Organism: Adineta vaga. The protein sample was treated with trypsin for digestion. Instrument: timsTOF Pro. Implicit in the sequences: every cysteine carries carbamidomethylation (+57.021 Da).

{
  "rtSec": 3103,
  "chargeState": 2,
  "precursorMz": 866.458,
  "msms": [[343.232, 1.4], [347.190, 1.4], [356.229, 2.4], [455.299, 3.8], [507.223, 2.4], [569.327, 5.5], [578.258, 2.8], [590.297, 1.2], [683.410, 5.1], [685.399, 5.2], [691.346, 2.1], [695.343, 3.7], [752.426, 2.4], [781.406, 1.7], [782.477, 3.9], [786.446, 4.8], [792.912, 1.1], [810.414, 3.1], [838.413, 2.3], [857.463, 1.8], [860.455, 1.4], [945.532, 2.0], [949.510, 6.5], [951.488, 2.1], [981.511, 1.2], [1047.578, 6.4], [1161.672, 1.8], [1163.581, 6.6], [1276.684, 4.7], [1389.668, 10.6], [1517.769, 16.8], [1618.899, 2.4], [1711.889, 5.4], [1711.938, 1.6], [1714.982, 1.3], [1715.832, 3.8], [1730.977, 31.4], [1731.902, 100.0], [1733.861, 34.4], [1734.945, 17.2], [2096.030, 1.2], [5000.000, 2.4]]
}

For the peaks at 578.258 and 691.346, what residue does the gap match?
The interval measures 113.088 and matches leucine or isoleucine (L/I), residue mass 113.084.

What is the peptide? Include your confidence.
LTKPEPDIFLACAEK
Reliability: 99%

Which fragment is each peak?
347.190 -> y3, 507.223 -> y4, 578.258 -> y5, 691.346 -> y6, 838.413 -> y7, 951.488 -> y8, 1163.581 -> y10, 1389.668 -> y12, 695.343 -> y12²⁺, 1517.769 -> y13, 343.232 -> b3, 569.327 -> b5, 781.406 -> b7, 857.463 -> precursor-H2O²⁺, 1731.902 -> precursor

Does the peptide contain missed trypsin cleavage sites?
No missed cleavages.

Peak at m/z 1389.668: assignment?
What appears at m/z 1389.668 is y12, namely the last 12 residues (PEPDIFLACAEK), charge 1+.

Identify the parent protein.
Uncharacterized protein (XAT740_LOCUS11172, A0A814DVD2, Adineta ricciae), residues 475 to 489; it is shared, with other genes numbering 8.

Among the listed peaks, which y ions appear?
y3, y4, y5, y6, y7, y8, y10, y12 and y13.